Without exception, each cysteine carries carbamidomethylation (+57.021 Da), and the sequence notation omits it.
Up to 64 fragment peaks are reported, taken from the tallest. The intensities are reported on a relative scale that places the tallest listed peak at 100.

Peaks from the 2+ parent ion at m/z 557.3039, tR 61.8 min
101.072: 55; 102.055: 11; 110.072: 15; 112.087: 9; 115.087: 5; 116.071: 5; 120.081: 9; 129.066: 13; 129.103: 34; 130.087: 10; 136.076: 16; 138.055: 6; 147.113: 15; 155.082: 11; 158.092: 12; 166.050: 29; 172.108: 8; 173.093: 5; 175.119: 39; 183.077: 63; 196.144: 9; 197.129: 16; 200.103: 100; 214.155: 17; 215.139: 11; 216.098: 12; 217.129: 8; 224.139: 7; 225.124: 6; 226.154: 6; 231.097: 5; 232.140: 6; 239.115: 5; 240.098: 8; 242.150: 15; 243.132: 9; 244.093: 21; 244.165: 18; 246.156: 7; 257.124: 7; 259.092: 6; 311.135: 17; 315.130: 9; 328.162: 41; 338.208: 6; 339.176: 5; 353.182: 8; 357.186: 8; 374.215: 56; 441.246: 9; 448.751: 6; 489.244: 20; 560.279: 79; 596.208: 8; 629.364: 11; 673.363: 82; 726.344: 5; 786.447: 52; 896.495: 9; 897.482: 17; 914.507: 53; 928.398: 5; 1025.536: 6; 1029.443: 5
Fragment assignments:
175.119: y1
246.156: y2
374.215: y3
489.244: y4
560.279: y5
673.363: y6
786.447: y7
914.507: y8
200.103: b2
328.162: b3
441.246: b4
158.092: y1-NH3
357.186: y3-NH3
896.495: y8-H2O
897.482: y8-NH3
448.751: y8-H2O++
1025.536: y9-NH3
183.077: b2-NH3
311.135: b3-NH3
172.108: a2
214.155: internal-QL-CO
216.098: internal-DQ-CO
242.150: internal-QL
244.093: internal-DQ
257.124: internal-QQ
315.130: internal-ADQ
101.072: immonium Q
112.087: immonium R-NH3
Likeliest peptide: AQQLIADQAR
Conf.: secure, 99%
Other possibilities: n/a
Elemental formula: C46H80N16O16; Calculated mass: 1112.5938 Da; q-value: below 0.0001; From protein: Chromosome partition protein Smc (smc, A0ABR4RM07); Protein positions: 726-735; Species: Bordetella bronchiseptica; Order not shown by the fragments: A1-Q2

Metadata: The sample comes from Bordetella bronchiseptica. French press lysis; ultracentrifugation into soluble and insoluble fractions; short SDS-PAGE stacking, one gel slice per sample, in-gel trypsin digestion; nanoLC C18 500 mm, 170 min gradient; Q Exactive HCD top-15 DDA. Sample conditions: material: cells; medium: Stainer-Scholte medium. The digesting enzyme was trypsin. MS instrument: Q Exactive.